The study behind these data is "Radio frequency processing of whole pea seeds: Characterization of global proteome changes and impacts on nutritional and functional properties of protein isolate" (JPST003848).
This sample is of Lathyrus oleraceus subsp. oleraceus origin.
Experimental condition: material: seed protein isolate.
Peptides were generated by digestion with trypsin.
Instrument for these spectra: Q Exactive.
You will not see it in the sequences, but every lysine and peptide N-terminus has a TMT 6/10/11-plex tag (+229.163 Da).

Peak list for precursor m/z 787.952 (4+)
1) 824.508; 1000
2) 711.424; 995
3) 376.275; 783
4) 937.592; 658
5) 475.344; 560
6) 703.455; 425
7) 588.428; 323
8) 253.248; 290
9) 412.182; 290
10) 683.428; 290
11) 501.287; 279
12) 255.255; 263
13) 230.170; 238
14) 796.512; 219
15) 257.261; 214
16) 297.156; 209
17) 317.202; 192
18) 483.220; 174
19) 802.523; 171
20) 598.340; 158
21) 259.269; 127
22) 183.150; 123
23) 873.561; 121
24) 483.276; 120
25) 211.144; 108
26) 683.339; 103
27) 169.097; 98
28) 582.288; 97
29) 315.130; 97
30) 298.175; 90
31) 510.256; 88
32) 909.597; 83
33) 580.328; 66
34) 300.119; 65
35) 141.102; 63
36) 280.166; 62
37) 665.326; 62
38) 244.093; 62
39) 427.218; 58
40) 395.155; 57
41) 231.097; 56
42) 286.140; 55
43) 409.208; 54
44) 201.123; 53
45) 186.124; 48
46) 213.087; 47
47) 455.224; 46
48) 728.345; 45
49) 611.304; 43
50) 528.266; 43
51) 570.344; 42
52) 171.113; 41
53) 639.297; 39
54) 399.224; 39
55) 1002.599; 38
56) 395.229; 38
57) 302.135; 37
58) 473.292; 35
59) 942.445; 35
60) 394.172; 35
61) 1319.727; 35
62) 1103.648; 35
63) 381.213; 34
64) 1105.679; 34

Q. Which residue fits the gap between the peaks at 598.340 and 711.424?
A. Gap: 113.084 | Match: leucine or isoleucine (L/I) | Residue mass: 113.084

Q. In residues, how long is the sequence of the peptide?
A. Peptide length = 26 residues.

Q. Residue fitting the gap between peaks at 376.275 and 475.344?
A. It works out to 99.069, which fits valine (V) (residue mass 99.068).

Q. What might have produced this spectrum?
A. SPSPLLLPAQDAVTPLSETEAVDLVK
Match probability: 0.99

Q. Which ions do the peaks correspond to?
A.
| m/z | ion |
|---|---|
| 141.102 | int. PA-CO |
| 169.097 | int. PA |
| 171.113 | int. AV |
| 183.150 | int. PL-CO |
| 201.123 | int. VT |
| 211.144 | int. PL |
| 213.087 | int. ET-H2O |
| 230.170 | whole tag |
| 231.097 | int. ET |
| 244.093 | int. QD |
| 280.166 | int. SPL-H2O |
| 286.140 | int. DAV |
| 297.156 | int. PAQ |
| 298.175 | int. SPL |
| 302.135 | int. TEA |
| 315.130 | int. AQD |
| 317.202 | b1+ |
| 376.275 | y1+ |
| 395.229 | int. PSPL |
| 399.224 | int. TPLS |
| 412.182 | int. PAQD |
| 427.218 | int. PLSE |
| 473.292 | a3+ |
| 475.344 | y2+ |
| 483.220 | int. PAQDA |
| 483.276 | b3-H2O+ |
| 501.287 | b3+ |
| 528.266 | int. PLSET |
| 570.344 | a4+ |
| 580.328 | b4-H2O+ |
| 582.288 | int. PAQDAV |
| 588.428 | y3+ |
| 598.340 | b4+ |
| 683.428 | a5+ |
| 703.455 | y4+ |
| 711.424 | b5+ |
| 796.512 | a6+ |
| 802.523 | y5+ |
| 824.508 | b6+ |
| 873.561 | y6+ |
| 909.597 | a7+ |
| 937.592 | b7+ |
| 1002.599 | y7+ |
| 1103.648 | y8+ |
| 1105.679 | b9+ |
| 1319.727 | y10+ |